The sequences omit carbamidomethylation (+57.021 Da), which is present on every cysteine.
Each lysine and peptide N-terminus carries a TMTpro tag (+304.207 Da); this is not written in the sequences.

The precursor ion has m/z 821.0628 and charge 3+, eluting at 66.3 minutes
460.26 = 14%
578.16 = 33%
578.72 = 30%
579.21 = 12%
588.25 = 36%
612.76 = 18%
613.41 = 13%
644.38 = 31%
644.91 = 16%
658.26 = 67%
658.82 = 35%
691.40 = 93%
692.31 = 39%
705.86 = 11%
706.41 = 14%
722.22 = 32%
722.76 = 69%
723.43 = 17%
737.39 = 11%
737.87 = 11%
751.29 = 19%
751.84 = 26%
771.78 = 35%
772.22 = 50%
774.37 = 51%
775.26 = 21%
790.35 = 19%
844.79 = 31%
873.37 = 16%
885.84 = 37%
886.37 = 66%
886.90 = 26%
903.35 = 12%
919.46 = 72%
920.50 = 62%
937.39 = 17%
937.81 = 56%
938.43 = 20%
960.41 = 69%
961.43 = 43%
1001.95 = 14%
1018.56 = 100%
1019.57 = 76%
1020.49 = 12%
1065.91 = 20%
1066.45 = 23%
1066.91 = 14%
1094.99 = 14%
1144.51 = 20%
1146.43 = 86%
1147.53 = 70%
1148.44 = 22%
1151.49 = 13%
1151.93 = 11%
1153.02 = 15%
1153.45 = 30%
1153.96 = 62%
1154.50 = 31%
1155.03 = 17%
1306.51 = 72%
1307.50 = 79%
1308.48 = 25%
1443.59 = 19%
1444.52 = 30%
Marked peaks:
y4 460.26
y6 +GA 588.25
y8 +GE 774.37
y9 +E 903.35
y10 +G 960.41
y11 +W 1146.43
y12 +C 1306.51
y13 +H 1443.59
y13^2+ 722.76
y14^2+ +V 772.22
y16^2+ +VE 885.84
b4 691.40
b5 +V 790.35
b6 +E 919.46
b7 +V 1018.56
b9^2+ +HC 658.26
b10^2+ +W 751.84
b12^2+ +GE 844.79
b13^2+ +G 873.37
b14^2+ +E 937.81
b16^2+ +GA 1001.95
b17^2+ +E 1066.45
b18^2+ +G 1094.99
b19^2+ +V 1144.51
y12-H2O^2+ 644.91
b4 isotope 692.31
y8 isotope 775.26
y10 isotope 961.43
b7 isotope 1019.57
y11 isotope 1147.53
Likeliest peptide: SLADVEVHCWGEGEGAEGVR (prob. 99%)
Mods: only the fixed ones | Precursor error: +0.1 ppm | Bond coverage: 15 of 19 | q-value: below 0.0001 | Protein match: D-inositol 3-phosphate glycosyltransferase (KY5_7367, A0A291QLR5) | Position in protein: 46-65 | Stretches of unproven order: S1-D4, G15-A16

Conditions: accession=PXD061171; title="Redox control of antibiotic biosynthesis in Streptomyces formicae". The biological material was derived from Streptomyces formicae. Sample conditions: material: whole-cell biomass; medium: SFM agar; time: 5 days growth. The protease here was trypsin. Instrument: Orbitrap Eclipse, CID. Fragment masses are of low resolution, good to about 0.5 m/z.